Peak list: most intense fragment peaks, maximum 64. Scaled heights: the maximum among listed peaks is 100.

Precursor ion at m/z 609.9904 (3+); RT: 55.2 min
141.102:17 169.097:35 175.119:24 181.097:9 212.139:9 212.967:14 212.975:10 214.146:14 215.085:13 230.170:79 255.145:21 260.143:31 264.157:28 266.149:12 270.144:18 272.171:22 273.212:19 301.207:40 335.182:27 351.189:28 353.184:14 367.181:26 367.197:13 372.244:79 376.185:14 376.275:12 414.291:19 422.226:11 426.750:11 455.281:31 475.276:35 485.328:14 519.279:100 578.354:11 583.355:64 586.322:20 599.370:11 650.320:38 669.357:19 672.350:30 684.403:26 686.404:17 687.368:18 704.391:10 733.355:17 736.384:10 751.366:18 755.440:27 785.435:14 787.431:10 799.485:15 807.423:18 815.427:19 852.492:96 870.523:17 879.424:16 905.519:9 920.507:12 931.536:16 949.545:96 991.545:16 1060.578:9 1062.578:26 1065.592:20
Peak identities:
y(1) +R: 175.119
y(2) +P: 272.171
y(5) +PTL: 583.355
y(6) +T: 684.403
y(7) +A: 755.440
y(8) +P: 852.492
y(8)²⁺: 426.750
y(9) +P: 949.545
y(9)²⁺: 475.276
b(1) +[+229.1629]-A: 301.207
b(2) +A: 372.244
b(3) +M[+15.9949]: 519.279
b(4) +M: 650.320
b(5) +T: 751.366
b(6) +Q: 879.424
y(2)-NH3: 255.145
y(9)-H2O: 931.536
y(10)-NH3: 1060.578
b(3)-CH4SO: 455.281
b(4)-CH4SO: 586.322
b(5)-CH4SO: 687.368
b(5)-H2O: 733.355
b(6)-CH4SO: 815.427
a(1): 273.212
PA-CO internal: 141.102
PA internal: 169.097
PPA internal: 266.149
PAT internal: 270.144
PPAT internal: 367.197
whole tag: 230.170
First choice: [+229.1629]-AAM[+15.9949]MTQPPATPTLPR
Match probability: 0.99
PTMs: a TMT 6/10/11-plex tag on the N-terminus and oxidation on M3
Molecular formula: C76[13C]4H135N20[15N]O23S2
Mass error: -5.0 ppm
Intensity explained: 65%
Cleavages seen: 12 of 14
From protein: Ryanodine receptor 1 (RYR1, A0A3Q2ID92)
Protein positions: 1396-1410
Observed mass: 1826.949 Da
Order not shown by the fragments: P11-L13

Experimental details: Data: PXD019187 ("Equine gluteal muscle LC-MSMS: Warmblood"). The sample analysed here came from Equus caballus. The sample: strain: Warmblood; material: gluteus medius muscle; mixed groups: myofibrillar myopathy and control horses in one TMT10 set; extract: RIPA buffer protein extract, tryptic peptides. Digestion was done with trypsin. What were the spectra measured on? Q Exactive HF.